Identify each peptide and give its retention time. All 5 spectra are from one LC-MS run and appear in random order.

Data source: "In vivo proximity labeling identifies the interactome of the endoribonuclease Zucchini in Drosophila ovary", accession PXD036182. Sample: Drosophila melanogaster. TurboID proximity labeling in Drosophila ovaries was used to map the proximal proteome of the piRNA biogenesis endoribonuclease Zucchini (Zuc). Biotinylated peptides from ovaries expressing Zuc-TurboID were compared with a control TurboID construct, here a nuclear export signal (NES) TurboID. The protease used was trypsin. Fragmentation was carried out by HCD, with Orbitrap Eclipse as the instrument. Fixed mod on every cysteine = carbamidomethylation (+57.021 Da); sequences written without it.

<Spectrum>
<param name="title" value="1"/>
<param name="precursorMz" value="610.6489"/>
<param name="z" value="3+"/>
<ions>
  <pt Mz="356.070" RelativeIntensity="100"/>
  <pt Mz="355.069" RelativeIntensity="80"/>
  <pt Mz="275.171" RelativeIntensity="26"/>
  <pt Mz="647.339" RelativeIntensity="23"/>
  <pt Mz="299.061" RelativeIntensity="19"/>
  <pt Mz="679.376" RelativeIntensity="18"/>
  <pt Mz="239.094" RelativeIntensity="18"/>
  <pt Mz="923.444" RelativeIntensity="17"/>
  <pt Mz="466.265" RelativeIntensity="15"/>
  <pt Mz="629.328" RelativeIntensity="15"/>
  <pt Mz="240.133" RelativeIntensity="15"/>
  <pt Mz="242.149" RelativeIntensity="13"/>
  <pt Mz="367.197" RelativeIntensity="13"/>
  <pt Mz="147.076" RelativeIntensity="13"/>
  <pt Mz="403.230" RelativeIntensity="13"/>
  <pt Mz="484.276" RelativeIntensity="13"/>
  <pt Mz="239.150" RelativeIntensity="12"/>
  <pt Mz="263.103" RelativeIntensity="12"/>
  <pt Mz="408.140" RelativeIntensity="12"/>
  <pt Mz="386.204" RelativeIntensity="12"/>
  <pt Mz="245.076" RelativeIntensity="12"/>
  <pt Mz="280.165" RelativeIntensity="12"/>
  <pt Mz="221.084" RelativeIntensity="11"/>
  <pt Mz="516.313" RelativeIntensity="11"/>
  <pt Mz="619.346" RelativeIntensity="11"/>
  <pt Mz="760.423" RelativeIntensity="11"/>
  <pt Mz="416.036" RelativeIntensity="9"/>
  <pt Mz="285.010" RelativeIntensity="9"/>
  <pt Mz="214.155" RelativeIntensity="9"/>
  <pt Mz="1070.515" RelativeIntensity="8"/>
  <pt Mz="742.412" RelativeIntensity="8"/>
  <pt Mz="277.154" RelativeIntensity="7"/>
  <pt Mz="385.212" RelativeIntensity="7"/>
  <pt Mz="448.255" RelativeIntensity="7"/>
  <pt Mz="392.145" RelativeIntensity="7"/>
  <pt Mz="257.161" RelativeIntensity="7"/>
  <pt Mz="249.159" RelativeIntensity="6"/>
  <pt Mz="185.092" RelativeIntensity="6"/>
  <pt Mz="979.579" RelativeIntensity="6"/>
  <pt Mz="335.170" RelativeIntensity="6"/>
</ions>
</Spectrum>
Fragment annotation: y1 (147.076), y2 (275.171), y3 (403.230), y4 (516.313), y5 (679.376), y7 (923.444), y8 (1070.515), b2 (185.092), b4 (385.212), b5 (484.276), b6 (647.339), b7 (760.423), y2-H2O (257.161), y3-NH3 (386.204), b3-H2O (280.165), b4-H2O (367.197), b5-H2O (466.265), b6-H2O (629.328), b7-H2O (742.412), a6 (619.346), int. FDE (392.145), int. DEY (408.140)
Possible sequences:
- PSLSVYLFDEYLQKQ, 0.99
Retention time: 61.2 min

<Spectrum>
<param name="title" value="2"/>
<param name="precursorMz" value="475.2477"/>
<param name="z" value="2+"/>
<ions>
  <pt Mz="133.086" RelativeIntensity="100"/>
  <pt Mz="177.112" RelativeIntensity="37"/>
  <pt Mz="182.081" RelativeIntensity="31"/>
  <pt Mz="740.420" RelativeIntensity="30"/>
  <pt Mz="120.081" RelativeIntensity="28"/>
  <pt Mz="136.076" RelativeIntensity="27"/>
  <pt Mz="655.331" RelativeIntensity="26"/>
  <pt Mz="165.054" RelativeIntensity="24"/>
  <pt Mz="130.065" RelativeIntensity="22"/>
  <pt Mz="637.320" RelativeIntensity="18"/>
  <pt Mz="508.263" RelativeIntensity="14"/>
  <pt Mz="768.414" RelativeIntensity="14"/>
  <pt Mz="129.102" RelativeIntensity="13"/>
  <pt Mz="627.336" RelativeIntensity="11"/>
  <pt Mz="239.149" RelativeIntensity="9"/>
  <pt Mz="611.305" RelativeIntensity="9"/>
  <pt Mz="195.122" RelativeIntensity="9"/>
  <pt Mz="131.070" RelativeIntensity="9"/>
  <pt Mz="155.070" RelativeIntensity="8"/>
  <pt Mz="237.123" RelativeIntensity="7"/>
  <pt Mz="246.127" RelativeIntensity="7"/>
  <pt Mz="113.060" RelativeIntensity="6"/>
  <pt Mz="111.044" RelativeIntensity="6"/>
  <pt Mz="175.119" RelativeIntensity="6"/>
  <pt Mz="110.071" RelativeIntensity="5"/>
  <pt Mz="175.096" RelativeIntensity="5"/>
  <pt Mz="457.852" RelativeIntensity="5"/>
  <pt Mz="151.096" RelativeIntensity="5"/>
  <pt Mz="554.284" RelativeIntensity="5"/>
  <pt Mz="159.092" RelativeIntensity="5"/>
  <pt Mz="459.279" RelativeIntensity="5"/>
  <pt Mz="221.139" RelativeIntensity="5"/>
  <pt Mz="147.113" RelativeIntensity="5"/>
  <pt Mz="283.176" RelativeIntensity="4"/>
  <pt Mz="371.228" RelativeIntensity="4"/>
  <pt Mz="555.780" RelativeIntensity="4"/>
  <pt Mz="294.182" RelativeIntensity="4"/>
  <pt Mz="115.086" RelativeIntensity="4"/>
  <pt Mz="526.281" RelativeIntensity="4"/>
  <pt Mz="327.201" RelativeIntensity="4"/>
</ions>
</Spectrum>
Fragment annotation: y1 (182.081), b4 (554.284), b5 (655.331), b6 (768.414), b5-H2O (637.320), a5 (627.336), a6 (740.420), imm Y (136.076), imm W (159.092)
Possible sequences:
- RPNWTIY, 0.90
Retention time: 29.7 min

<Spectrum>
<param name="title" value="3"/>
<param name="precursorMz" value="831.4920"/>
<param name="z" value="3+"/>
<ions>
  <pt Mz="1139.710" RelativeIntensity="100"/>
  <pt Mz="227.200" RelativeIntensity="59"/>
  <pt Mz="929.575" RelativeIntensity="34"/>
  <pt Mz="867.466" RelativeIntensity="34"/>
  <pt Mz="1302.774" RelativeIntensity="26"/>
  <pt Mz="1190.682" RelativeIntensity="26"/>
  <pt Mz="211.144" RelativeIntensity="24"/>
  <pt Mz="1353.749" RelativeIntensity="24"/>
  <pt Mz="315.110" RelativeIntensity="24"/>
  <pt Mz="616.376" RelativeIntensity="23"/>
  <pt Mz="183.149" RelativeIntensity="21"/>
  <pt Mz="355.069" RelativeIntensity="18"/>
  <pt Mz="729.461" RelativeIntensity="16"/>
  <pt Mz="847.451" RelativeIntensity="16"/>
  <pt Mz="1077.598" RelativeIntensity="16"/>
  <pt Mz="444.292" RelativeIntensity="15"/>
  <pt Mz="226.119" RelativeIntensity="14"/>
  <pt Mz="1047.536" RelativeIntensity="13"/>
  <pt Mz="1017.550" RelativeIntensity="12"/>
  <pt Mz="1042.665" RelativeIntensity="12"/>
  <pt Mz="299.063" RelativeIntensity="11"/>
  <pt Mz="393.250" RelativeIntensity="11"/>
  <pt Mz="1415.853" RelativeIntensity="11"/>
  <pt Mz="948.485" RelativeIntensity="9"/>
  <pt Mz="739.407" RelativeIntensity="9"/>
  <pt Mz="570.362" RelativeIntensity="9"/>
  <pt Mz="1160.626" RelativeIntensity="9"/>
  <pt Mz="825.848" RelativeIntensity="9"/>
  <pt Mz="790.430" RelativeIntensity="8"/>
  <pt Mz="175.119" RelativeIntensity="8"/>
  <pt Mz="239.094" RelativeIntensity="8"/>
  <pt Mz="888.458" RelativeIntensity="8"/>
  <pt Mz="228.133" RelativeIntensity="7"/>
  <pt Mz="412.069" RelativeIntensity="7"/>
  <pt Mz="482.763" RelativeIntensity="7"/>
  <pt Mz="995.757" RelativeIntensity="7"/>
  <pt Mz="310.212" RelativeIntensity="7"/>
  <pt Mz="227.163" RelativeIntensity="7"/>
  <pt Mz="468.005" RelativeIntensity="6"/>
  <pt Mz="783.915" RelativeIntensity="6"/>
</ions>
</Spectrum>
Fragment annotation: y1 (175.119), y4 (444.292), y6 (616.376), y7 (729.461), y9 (929.575), y10 (1042.665), y11 (1139.710), y11++ (570.362), y12 (1302.774), y13 (1415.853), b7 (739.407), b8 (867.466), b9++ (482.763), b10 (1077.598), b11 (1190.682), b12 (1353.749), int. PL-CO (183.149), int. PL (211.144), int. PQ (226.119), int. PLV (310.212)
Possible sequences:
- SANKPQLQPLIYPLVTIATGVIR, 0.99
Retention time: 86.0 min

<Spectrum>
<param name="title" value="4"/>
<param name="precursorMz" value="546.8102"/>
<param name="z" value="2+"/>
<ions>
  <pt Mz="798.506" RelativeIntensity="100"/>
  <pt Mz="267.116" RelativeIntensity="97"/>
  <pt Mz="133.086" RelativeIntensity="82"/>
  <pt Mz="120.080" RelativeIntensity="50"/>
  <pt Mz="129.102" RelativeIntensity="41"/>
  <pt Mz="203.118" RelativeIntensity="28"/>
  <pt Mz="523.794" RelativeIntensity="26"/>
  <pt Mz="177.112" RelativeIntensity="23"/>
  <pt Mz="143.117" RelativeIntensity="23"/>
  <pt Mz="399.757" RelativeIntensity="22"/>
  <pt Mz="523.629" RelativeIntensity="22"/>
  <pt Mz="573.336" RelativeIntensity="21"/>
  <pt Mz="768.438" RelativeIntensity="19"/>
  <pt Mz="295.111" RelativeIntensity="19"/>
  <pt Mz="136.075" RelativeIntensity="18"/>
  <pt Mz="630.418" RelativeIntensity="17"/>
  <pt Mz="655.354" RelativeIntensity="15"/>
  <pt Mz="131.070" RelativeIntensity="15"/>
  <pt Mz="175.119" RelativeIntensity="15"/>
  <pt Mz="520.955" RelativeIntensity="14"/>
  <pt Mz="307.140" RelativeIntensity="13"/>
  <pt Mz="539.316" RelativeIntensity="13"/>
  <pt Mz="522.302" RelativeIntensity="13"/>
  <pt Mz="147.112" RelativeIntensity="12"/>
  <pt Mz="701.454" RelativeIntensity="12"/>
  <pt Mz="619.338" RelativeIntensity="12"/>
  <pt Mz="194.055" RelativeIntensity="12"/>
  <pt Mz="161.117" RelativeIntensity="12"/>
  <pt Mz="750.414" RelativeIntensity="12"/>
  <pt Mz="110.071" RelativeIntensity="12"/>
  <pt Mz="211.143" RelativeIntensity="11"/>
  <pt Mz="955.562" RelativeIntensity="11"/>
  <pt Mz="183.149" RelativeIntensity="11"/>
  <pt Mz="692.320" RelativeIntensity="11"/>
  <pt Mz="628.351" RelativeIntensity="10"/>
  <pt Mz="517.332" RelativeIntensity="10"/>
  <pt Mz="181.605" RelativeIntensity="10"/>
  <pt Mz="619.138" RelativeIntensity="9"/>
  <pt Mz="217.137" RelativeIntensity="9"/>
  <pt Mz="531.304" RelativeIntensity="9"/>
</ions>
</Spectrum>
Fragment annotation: y1 (147.112), y5 (517.332), y6 (630.418), y7 (701.454), y8 (798.506), y8++ (399.757), b2 (295.111), y1-H2O (129.102), a2 (267.116), int. PALGSL (539.316), imm F (120.080)
Possible sequences:
- M[Oxidation]FPALGSLLK, 0.99
Retention time: 54.4 min

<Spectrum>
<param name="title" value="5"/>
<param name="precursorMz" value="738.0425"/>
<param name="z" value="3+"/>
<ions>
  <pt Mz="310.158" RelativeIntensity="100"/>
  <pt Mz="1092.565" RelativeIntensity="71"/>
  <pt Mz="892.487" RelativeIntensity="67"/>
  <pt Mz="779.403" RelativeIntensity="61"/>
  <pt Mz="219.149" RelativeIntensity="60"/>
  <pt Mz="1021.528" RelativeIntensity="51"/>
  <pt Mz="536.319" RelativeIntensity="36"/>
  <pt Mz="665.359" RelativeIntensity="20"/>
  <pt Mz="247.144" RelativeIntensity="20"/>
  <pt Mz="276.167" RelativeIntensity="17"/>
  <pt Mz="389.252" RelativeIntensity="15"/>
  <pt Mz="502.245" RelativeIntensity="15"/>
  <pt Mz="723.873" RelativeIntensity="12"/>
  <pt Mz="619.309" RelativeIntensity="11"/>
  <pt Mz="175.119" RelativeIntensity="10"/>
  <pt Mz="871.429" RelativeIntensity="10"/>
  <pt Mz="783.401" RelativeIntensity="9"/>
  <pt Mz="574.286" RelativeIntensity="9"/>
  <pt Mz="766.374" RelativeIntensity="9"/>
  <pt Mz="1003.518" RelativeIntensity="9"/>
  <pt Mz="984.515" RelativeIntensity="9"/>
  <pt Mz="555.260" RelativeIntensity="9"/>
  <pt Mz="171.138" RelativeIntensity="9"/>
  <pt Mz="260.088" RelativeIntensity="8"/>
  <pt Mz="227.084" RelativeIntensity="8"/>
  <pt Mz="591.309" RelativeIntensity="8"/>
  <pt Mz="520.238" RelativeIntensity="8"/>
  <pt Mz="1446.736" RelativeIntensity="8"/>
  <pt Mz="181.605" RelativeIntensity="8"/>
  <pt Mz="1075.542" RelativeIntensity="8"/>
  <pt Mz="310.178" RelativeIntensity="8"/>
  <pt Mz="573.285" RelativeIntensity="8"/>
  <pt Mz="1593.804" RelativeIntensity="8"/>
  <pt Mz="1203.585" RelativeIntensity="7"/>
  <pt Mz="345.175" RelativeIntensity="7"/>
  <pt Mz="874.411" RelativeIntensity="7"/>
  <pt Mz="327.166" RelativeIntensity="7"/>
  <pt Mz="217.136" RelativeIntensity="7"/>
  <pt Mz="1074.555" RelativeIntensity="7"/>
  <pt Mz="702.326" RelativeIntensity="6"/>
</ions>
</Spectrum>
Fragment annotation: y1 (175.119), y2 (276.167), y3 (389.252), y4 (536.319), y5 (665.359), y6 (779.403), y7 (892.487), y8 (1021.528), y9 (1092.565), y10 (1446.736), y10++ (723.873), y11 (1593.804), b2 (247.144), b6 (619.309), b7 (766.374), y8-H2O (1003.518), y9-H2O (1074.555), y9-NH3 (1075.542), a2 (219.149), a6 (591.309), int. SDG (260.088), int. FK[Biotin] (502.245), int. K[Biotin]AE (555.260), int. FK[Biotin]A (573.285), int. FK[Biotin]AE (702.326)
Possible sequences:
- FVSDGIFK[Biotin]AELNEFLTR, 0.90
Retention time: 79.3 min